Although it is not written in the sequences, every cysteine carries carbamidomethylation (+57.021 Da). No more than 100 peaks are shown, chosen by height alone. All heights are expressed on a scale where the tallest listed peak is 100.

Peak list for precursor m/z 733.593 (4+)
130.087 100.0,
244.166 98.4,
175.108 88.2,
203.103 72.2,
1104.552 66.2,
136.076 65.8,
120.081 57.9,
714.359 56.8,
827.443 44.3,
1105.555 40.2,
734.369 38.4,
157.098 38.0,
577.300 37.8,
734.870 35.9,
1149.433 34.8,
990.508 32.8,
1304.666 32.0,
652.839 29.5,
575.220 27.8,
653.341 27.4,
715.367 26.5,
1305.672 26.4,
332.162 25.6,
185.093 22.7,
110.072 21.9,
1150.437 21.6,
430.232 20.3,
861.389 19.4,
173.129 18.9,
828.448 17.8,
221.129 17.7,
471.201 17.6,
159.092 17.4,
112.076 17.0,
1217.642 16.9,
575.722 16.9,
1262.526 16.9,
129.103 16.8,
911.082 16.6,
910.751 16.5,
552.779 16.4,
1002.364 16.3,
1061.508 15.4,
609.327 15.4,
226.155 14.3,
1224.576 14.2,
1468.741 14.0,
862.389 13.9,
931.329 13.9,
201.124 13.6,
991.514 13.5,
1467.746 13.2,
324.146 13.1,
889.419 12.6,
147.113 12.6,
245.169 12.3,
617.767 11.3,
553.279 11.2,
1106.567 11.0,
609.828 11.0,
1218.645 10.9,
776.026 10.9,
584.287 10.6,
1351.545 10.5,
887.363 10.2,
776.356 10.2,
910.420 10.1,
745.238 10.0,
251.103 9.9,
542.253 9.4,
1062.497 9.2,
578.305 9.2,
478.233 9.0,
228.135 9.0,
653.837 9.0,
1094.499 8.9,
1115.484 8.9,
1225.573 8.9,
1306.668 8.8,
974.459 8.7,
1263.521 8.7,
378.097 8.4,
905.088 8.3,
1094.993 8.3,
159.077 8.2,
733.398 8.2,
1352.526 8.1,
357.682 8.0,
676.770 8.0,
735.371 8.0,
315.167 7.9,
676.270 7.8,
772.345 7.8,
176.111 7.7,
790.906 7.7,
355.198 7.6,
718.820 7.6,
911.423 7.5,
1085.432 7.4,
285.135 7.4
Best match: TTFAWHTEDM[Oxidation]DLYSINYLHFGEPK 99%
Mods: oxidation on M10 | Molecular formula: C135H187N31O41S | Calculated monoisotopic mass: 2930.3221 Da | Bonds covered: 15 of 23 | Precursor neutral mass: 2930.343 Da | Order taken from the database: A4-H6, T7-D11, G21-E22
Assignments:
130.087,y1-NH3
244.166,y2
175.108,a2
203.103,b2
1104.552,y9
136.076,imm(Y)
120.081,imm(F)
714.359,y6
827.443,y7
1105.555,y9 M+1
577.300,y5
990.508,y8
1304.666,y11
652.839,y11^2
653.341,y11^2 M+1
715.367,y6 M+1
1305.672,y11 M+1
332.162,b3-H2O
185.093,b2-H2O
110.072,imm(H)
430.232,y4
861.389,y21^3
173.129,int. SI-CO
828.448,y7 M+1
471.201,int. HFGE
159.092,imm(W)
1217.642,y10
129.103,y1-H2O
911.082,y22^3 M+2
910.751,y22^3 M+1
552.779,y9^2
609.327,y10^2
226.155,y2-H2O
1468.741,y12 M+1
201.124,int. SI
991.514,y8 M+1
1467.746,y12
324.146,int. WH
147.113,y1
245.169,y2 M+1
553.279,y9^2 M+1
1106.567,y9 M+2
609.828,y10^2 M+1
1218.645,y10 M+1
1351.545,b11
910.420,y22^3
251.103,int. YS
542.253,int. FAWH
1062.497,y18-CH4SO^2
578.305,y5 M+1
478.233,int. YSIN
228.135,int. IN
653.837,y11^2 M+2
1094.499,y18^2
1306.668,y11 M+2
378.097,int. DM[Oxidation]D
1094.993,y18^2 M+1
357.682,y6^2
676.770,b11^2 M+1
315.167,int. SIN
676.270,b11^2
176.111,a2 M+1
790.906,y13^2
355.198,y3-H2O
911.423,y22^3 M+3
285.135,int. HF

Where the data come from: The sample under study is from Homo sapiens. The proteins had been digested by trypsin. Fragmentation was carried out by HCD.